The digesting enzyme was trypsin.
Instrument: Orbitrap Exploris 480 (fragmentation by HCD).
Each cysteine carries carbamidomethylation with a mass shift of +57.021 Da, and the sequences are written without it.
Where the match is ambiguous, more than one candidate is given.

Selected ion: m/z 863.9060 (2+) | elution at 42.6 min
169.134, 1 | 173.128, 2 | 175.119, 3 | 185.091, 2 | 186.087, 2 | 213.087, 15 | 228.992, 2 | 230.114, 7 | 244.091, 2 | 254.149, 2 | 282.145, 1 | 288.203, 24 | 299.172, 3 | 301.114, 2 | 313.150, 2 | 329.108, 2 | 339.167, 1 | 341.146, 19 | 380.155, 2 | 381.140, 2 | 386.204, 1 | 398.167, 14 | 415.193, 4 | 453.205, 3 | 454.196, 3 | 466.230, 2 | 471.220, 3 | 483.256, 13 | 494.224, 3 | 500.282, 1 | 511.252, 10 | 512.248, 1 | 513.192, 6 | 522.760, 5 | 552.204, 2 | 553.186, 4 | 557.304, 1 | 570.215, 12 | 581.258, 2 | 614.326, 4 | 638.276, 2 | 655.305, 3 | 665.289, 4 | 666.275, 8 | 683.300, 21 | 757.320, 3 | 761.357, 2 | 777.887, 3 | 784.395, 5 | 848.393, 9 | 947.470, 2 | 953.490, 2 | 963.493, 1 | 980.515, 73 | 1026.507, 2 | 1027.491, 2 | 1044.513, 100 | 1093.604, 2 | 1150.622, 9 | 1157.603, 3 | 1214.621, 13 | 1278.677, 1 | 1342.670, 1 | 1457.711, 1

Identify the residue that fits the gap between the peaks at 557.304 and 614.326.
The distance between the peaks is 57.022, which fits the residue mass of glycine (G), 57.021.

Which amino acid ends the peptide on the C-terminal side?
Arginine (R).

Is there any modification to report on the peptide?
Yes, the following: oxidation on M11 and deamidation on N15.

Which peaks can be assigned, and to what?
175.119 y1, 288.203 y2, 500.282 y4, 557.304 y5, 614.326 y6, 761.357 y7, 848.393 y8, 947.470 y9, 1044.513 y10, 522.760 y10²⁺, 1157.603 y11, 1214.621 y12, 1342.670 y13, 1457.711 y14, 777.887 y15²⁺, 513.192 b5, 570.215 b6, 683.300 b7, 386.204 y3-NH3, 483.256 y4-NH3, 784.395 y8-CH4SO, 980.515 y10-CH4SO, 1026.507 y10-H2O, 1027.491 y10-NH3, 1093.604 y11-CH4SO, 1150.622 y12-CH4SO, 1278.677 y13-CH4SO, 552.204 b6-H2O, 553.186 b6-NH3, 665.289 b7-H2O, 666.275 b7-NH3, 655.305 a7, 185.091 int. DP-CO, 186.087 int. QG, 213.087 int. DP, 244.091 int. DQ, 299.172 int. QGI, 301.114 int. DQG, 341.146 int. PDQ, 398.167 int. PDQG, 511.252 int. PDQGI

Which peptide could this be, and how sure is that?
GDPDQGIPVSM[Oxidation]GGPN[Deamidated]LR, firm

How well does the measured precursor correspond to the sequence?
Calculated m/z: 863.9069; error: -1.0 ppm.

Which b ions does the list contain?
b5, b6 and b7.

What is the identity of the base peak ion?
m/z 1044.513 is labelled y10, which refers to the last 10 residues (PVSMGGPNLR), charge 1+.

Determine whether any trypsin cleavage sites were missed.
No missed cleavages.